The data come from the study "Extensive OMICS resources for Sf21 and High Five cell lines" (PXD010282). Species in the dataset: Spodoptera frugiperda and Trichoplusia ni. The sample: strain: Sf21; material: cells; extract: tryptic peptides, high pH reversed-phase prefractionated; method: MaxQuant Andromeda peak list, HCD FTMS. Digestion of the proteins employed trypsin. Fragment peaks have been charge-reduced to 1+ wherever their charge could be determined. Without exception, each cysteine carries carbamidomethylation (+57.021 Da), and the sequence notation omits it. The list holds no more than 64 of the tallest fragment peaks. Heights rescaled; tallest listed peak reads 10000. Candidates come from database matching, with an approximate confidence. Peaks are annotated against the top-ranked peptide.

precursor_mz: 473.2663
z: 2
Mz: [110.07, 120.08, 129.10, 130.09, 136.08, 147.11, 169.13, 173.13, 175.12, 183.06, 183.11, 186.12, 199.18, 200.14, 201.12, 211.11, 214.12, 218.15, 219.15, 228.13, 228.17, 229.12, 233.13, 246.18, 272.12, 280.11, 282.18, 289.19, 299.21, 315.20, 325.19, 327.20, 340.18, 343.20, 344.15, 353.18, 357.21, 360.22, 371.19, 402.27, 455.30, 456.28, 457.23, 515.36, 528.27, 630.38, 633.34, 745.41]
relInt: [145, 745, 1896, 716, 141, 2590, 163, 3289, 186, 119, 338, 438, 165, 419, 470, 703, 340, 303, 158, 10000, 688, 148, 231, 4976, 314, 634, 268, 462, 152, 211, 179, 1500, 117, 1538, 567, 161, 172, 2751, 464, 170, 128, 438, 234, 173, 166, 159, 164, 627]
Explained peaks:
| m/z | ion |
|---|---|
| 147.11 | y1 |
| 218.15 | y2 |
| 289.19 | y3 |
| 402.27 | y4 |
| 515.36 | y5 |
| 630.38 | y6 |
| 745.41 | y7 |
| 201.12 | b2 |
| 129.10 | y1-H2O |
| 130.09 | y1-NH3 |
| 200.14 | y2-H2O |
| 183.11 | b2-H2O |
| 173.13 | a2 |
| 344.15 | internal-LDD |
| 457.23 | internal-LDDL |
Best hit: SLDDLLAAK
Estimated confidence: confident
Close rivals: nothing close
Modified residues: none; Monoisotopic mass: 944.5179 Da; Bond coverage: 7 of 8; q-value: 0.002; Precursor neutral mass: 944.518 Da; Order taken from the database: S1-L2